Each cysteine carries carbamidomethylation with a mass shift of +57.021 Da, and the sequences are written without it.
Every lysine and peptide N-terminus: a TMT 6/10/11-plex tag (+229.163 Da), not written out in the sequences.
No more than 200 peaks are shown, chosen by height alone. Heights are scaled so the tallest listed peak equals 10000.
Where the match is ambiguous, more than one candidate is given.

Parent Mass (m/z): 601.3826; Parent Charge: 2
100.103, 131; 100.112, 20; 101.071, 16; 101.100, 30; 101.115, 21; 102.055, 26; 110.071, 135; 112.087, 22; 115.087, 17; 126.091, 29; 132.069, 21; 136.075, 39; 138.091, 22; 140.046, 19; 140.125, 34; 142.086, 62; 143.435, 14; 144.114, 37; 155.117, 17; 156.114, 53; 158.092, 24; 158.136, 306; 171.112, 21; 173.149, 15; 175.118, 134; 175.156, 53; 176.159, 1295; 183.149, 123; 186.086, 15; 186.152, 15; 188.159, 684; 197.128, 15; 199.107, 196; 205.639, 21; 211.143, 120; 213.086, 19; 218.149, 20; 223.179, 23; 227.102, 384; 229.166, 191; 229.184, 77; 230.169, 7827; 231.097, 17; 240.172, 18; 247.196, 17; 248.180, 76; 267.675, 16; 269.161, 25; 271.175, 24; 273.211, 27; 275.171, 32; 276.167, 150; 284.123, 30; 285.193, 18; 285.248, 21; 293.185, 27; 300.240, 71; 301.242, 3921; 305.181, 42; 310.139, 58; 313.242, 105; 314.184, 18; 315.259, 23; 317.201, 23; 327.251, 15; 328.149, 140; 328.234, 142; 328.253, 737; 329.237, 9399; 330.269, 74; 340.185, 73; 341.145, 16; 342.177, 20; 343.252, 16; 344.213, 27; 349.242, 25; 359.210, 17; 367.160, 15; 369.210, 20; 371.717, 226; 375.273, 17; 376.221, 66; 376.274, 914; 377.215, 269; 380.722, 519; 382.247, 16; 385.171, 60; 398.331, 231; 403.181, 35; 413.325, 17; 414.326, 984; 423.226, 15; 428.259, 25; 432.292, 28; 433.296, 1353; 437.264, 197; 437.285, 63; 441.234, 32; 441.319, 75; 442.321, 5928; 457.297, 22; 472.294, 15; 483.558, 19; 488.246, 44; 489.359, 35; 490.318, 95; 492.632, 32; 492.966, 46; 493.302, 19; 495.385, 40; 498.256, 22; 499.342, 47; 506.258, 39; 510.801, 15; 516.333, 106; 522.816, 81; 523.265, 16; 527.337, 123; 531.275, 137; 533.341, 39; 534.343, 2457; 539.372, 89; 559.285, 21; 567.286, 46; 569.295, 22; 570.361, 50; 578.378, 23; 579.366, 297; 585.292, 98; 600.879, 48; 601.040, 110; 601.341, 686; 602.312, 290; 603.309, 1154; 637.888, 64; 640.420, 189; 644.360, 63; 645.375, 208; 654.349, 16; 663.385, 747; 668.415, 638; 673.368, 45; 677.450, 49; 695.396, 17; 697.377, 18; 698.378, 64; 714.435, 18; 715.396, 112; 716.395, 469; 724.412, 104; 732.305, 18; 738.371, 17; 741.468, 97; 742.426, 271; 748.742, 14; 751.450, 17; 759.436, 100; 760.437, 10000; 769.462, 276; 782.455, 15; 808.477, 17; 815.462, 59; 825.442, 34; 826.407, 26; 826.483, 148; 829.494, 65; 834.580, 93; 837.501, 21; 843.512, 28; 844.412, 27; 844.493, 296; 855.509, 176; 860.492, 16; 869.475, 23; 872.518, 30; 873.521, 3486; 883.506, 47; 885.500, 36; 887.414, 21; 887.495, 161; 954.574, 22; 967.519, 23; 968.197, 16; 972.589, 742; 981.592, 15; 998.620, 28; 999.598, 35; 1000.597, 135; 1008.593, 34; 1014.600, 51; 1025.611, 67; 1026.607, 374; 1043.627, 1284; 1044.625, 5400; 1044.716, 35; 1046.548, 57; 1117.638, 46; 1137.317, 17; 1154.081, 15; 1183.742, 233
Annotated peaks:
y1 +K 376.274
y2 +G 433.296
y3 +T 534.343
y4 +E 663.385
y5 +P 760.437
y5²⁺ 380.722
y6 +L 873.521
y6²⁺ 437.264
b1 +V 329.237
b2 +L 442.321
b3 +P 539.372
b4 +E 668.415
b5 +T 769.462
b6 +G 826.483
y3-H2O 516.333
y4-H2O 645.375
y5-H2O 742.426
y5-H2O²⁺ 371.717
y6-H2O 855.509
y6-H2O²⁺ 428.259
b5-H2O 751.450
b6-H2O 808.477
a1 301.242
a2 414.326
a4 640.420
a5 741.468
LP-CO internal 183.149
PE-CO internal 199.107
LP internal 211.143
ET-H2O internal 213.086
PE internal 227.102
ET internal 231.097
PET-H2O internal 310.139
PET internal 328.149
LPE internal 340.185
PETG internal 385.171
LPET internal 441.234
imm(E) 102.055
whole tag 230.169
Possible peptides: {"VLPETGK": "99%"}
PTMs: only the fixed ones | Monoisotopic mass: 1200.7484 Da | Error: +1.9 ppm | Explained intensity: 71% | Cleavages seen: 6 of 6 | Neutral mass: 1200.751 Da

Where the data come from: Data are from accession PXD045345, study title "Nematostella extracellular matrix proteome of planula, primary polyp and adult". Material from Nematostella vectensis was analysed. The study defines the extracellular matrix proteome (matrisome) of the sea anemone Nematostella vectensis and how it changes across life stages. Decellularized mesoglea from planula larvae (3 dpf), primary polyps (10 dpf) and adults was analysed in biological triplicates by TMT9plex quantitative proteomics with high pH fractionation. Conditions of this sample: material: decellularized mesoglea (extracellular matrix). The protein sample was treated with trypsin for digestion. Run on Q Exactive.